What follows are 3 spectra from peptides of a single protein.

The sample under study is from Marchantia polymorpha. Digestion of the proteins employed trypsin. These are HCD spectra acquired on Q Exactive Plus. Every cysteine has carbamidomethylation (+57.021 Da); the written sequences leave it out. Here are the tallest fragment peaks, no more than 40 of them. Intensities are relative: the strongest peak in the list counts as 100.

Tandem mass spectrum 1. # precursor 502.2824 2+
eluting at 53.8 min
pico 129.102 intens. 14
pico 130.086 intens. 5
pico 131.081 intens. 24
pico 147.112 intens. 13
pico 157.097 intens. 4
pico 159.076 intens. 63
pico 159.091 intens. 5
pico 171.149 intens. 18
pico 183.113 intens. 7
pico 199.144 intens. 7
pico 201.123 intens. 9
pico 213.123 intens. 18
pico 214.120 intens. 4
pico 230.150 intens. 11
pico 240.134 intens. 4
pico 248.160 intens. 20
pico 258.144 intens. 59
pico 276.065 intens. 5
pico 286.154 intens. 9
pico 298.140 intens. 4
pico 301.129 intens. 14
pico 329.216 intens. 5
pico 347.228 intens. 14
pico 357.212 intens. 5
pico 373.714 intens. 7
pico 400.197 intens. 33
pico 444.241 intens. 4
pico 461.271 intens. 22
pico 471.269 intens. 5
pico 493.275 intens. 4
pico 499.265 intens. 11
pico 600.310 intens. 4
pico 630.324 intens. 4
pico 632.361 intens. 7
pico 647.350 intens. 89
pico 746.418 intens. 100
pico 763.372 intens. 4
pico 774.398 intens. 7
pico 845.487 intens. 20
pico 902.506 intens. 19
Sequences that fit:
- TGVVWNVTK: 99%
Fragment matches: y1-H2O at 129.102, y1-NH3 at 130.086, a2 at 131.081, y1 at 147.112, int(GV) at 157.097, b2 at 159.076, imm. W at 159.091, int(VV-CO) at 171.149, int(VT-H2O) at 183.113, int(VV) at 199.144, int(VT) at 201.123, int(NV) at 214.120, a3 at 230.150, b3-H2O at 240.134, y2 at 248.160, b3 at 258.144, int(VW) at 286.154, int(WN) at 301.129, y3-H2O at 329.216, y3 at 347.228, b4 at 357.212, y6^2 at 373.714, int(VWN) at 400.197, y4-NH3 at 444.241, y4 at 461.271, p-H2O^2 at 493.275, int(VVWN) at 499.265, y5-NH3 at 630.324, y5 at 647.350, y6 at 746.418, y7 at 845.487, y8 at 902.506

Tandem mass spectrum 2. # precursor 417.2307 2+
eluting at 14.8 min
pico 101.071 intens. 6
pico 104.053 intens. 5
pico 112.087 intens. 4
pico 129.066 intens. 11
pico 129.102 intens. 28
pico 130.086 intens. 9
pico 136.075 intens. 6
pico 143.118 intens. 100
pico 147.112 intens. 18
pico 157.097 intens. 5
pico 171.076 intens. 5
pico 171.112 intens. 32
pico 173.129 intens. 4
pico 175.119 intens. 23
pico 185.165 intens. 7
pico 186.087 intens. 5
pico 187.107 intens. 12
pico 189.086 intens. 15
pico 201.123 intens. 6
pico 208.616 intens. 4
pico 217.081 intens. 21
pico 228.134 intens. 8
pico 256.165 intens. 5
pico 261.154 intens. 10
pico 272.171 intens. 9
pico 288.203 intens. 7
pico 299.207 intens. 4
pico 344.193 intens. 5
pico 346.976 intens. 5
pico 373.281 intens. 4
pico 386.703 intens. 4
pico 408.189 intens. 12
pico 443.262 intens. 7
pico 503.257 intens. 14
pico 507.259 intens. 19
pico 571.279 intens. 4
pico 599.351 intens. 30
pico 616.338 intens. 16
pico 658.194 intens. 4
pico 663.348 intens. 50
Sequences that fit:
- AVGVVM(+15.99)NK: 99%
Fragment matches: imm. M at 104.053, y1-H2O at 129.102, y1-NH3 at 130.086, a2 at 143.118, y1 at 147.112, int(VG) at 157.097, b2 at 171.112, b3 at 228.134, int(VGV) at 256.165, y2 at 261.154, y3-CH4SO at 344.193, y3 at 408.189, y4-CH4SO at 443.262, y4 at 507.259, y6-CH4SO at 599.351, y6 at 663.348

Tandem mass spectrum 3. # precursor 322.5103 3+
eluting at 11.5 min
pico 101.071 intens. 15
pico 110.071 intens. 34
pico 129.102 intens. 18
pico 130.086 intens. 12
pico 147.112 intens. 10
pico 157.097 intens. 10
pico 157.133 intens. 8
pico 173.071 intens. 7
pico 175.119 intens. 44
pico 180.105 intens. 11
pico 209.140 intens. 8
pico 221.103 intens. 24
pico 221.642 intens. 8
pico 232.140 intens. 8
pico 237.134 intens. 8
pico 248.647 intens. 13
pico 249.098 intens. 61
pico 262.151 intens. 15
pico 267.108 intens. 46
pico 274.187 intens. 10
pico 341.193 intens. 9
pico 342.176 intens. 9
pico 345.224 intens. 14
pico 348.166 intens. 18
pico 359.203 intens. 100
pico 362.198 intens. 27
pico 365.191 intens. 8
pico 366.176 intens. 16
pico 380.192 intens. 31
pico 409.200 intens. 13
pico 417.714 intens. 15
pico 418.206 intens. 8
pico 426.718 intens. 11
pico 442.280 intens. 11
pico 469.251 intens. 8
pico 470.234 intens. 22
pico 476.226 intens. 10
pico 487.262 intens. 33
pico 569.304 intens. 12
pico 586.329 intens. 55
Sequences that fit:
- IEHVQPSR: 99%
Fragment matches: imm. Q at 101.071, imm. H at 110.071, y1 at 175.119, y3^2 at 180.105, int(HV-CO) at 209.140, int(HV) at 237.134, int(EH-H2O) at 249.098, y2 at 262.151, int(EH) at 267.108, y3-H2O at 341.193, y3-NH3 at 342.176, int(EHV-H2O) at 348.166, y3 at 359.203, y6^2 at 362.198, int(HVQ) at 365.191, int(EHV) at 366.176, b3 at 380.192, y7-H2O^2 at 417.714, y7-NH3^2 at 418.206, y7^2 at 426.718, y4-H2O at 469.251, y4-NH3 at 470.234, y4 at 487.262, y5-NH3 at 569.304, y5 at 586.329

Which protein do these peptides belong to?
60S ribosomal protein L21 (AXG93_3893s1150, A0A176WA97).

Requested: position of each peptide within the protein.
TGVVWNVTK (61-69), AVGVVMNK (71-78), IEHVQPSR (93-100).

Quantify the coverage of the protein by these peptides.
That is 25 of 165 residues, so 15%.